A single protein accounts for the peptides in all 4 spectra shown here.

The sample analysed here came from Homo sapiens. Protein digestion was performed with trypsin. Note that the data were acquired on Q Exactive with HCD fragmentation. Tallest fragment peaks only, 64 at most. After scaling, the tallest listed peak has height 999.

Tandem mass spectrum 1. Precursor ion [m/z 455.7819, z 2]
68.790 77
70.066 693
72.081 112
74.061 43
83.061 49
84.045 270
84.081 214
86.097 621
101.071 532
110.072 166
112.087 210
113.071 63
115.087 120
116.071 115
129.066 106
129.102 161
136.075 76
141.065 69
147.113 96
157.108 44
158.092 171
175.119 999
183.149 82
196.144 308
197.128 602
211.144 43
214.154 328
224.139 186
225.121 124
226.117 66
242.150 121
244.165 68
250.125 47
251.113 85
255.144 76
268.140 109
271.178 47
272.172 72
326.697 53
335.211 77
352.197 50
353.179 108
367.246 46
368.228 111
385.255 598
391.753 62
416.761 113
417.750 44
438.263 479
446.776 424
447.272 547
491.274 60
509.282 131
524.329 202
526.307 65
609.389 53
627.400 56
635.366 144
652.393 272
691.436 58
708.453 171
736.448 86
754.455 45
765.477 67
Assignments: 175.119 = y1, 70.066 = immonium P, 86.097 = immonium L/I, 385.255 = y3, 447.272 = p-NH3++, 101.071 = a1, 446.776 = p-H2O++, 214.154 = a2, 652.393 = y5-NH3, 84.045 = immonium Q-NH3, 112.087 = immonium R-NH3, 524.329 = y4-NH3, 224.139 = b2-H2O, 158.092 = y1-NH3, 708.453 = a6, 509.282 = b4-NH3, 225.121 = b2-NH3, 242.150 = b2, 368.228 = y3-NH3, 353.179 = b3-NH3, 736.448 = b6, 183.149 = internal PL-CO, 335.211 = y5++, 255.144 = b4-NH3++, 765.477 = y6-NH3, 526.307 = b4, 391.753 = y6++, 326.697 = y5-NH3++, 352.197 = b3-H2O, 271.178 = y4++, 367.246 = y3-H2O, 157.108 = y1-H2O, 211.144 = internal PL
Leading candidate: QLQRPLR, probability 99%

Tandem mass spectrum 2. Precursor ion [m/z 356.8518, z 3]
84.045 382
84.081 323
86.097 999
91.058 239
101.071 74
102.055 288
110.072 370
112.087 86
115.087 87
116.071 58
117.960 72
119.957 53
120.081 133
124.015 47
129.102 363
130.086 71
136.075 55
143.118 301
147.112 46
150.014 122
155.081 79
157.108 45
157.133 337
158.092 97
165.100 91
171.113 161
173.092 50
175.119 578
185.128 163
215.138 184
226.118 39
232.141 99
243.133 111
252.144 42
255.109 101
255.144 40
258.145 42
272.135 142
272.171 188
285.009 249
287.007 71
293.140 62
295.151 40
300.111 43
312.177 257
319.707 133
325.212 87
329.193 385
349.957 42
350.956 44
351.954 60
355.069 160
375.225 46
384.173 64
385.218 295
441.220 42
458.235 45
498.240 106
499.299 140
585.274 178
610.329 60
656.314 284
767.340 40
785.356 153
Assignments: 86.097 = immonium L/I, 175.119 = y1, 84.045 = immonium E-H2O, 110.072 = immonium H, 143.118 = a2, 102.055 = immonium E, 656.314 = y6, 312.177 = y2, 585.274 = y5, 171.113 = b2, 785.356 = y7, 498.240 = y4, 158.092 = y1-NH3, 112.087 = immonium R-NH3, 384.173 = y7-H2O++, 293.140 = y5++, 157.108 = y1-H2O, 441.220 = y3, 767.340 = y7-H2O, 295.151 = y2-NH3
Leading candidate: VALEASGEHR, probability 99%

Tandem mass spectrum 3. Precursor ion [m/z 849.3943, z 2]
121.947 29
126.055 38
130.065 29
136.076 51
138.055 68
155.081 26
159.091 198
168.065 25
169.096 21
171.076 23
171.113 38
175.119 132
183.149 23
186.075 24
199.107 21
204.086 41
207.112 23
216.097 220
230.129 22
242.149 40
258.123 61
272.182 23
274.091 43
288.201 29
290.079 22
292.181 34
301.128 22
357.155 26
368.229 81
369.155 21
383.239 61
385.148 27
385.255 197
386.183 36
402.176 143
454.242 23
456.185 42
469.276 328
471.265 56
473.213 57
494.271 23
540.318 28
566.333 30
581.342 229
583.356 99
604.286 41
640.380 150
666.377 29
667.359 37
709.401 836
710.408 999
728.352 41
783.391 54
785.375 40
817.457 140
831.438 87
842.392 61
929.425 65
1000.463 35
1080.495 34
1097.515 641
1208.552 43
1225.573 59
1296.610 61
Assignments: 1097.515 = y11, 216.097 = b2, 159.091 = immonium W, 402.176 = b3, 175.119 = y1, 929.425 = y9, 842.392 = y8, 1296.610 = y13, 1225.573 = y12, 473.213 = b4, 471.265 = y4, 1208.552 = y12-NH3, 456.185 = b4-NH3, 604.286 = y12-H2O++, 728.352 = y6, 785.375 = y7, 386.183 = internal WAQ, 1000.463 = y10, 1080.495 = y11-NH3, 385.148 = b3-NH3, 454.242 = y4-NH3
Leading candidate: TNWAQPASGGPC(cam)PAQR, probability 99%

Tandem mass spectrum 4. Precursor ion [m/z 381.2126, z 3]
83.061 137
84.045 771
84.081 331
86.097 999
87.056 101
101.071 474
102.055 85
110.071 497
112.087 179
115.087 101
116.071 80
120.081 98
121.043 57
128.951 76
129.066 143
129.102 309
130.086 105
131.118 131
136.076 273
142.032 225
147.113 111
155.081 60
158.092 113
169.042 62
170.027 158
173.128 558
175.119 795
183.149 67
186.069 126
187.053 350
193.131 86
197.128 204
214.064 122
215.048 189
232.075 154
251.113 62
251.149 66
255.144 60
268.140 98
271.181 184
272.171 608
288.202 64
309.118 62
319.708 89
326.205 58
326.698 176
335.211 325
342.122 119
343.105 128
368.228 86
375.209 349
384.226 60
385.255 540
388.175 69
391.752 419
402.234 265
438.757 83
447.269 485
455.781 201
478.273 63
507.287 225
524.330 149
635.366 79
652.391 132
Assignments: 86.097 = immonium L/I, 175.119 = y1, 84.045 = immonium Q-NH3, 385.255 = y3, 447.269 = y7-NH3++, 101.071 = a1, 391.752 = y6++, 375.209 = p-H2O+++, 335.211 = y5++, 507.287 = y8++, 455.781 = y7++, 215.048 = b2-NH3, 271.181 = y4++, 112.087 = immonium R-NH3, 326.698 = y5-NH3++, 232.075 = b2, 524.330 = y4-NH3, 652.391 = y5-NH3, 343.105 = b3-NH3, 214.064 = b2-H2O, 342.122 = b3-H2O, 158.092 = y1-NH3, 193.131 = y3++, 368.228 = y3-NH3, 288.202 = y2
Leading candidate: QCQLQRPLR, probability 99%

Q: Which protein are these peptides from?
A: Endosialin (CD248, Q9HCU0).

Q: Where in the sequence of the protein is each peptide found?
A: QCQLQRPLR (93-101), QLQRPLR (95-101), TNWAQPASGGPCPAQR (115-130), VALEASGEHR (132-141).

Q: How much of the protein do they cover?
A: The coverage comes to 35 of 757 residues, or 5%.